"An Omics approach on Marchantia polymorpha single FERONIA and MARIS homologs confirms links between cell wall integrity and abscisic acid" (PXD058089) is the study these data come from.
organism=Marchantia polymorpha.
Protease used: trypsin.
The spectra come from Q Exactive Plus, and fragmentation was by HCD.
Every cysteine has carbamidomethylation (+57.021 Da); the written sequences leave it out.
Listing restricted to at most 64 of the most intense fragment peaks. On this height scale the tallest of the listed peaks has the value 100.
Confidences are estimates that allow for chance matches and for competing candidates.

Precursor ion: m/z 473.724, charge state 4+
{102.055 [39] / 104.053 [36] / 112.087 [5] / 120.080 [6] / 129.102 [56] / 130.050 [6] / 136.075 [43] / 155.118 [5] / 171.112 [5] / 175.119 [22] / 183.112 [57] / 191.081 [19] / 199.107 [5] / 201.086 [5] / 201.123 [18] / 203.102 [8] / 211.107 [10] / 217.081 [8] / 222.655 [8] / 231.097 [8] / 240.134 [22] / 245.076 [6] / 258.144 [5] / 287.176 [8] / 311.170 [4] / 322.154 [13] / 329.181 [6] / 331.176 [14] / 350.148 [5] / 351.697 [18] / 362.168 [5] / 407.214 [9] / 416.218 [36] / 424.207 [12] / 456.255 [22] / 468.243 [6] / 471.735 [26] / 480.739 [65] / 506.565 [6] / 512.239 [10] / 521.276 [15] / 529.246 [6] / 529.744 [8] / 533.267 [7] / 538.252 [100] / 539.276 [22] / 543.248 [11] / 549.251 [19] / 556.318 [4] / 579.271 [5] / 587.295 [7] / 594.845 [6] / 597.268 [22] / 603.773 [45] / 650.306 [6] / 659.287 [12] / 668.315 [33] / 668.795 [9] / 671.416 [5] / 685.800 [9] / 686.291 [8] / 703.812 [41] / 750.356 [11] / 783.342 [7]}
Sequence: EVEKAEMDEEEELRR (prob. 0.99)
Modifications: none; Chemical formula: C76H126N22O32S; Bond coverage: 10 of 14; Order not fixed by the main ion series: E1-E3, A5-E6, L13-R14
Explained peaks: {"175.119": "y1", "222.655": "y3(2+)", "287.176": "y4(2+)", "351.697": "y5(2+)", "416.218": "y6(2+)", "480.739": "y7(2+)", "538.252": "y8(2+)", "603.773": "y9(2+)", "703.812": "y11(2+)", "512.239": "y12(3+)", "556.318": "y4-17", "407.214": "y6-18(2+)", "471.735": "y7-18(2+)", "529.246": "y8-18(2+)", "529.744": "y8-17(2+)", "659.287": "y10-18(2+)", "211.107": "b2-18", "468.243": "b4-18", "539.276": "b5-18", "102.055": "a1", "201.123": "a2", "201.086": "internal AE", "217.081": "internal DE-28", "240.134": "internal EK-18", "245.076": "internal DE", "258.144": "internal EK", "311.170": "internal EKA-18", "329.181": "internal EKA", "104.053": "M immonium", "112.087": "R-17 immonium"}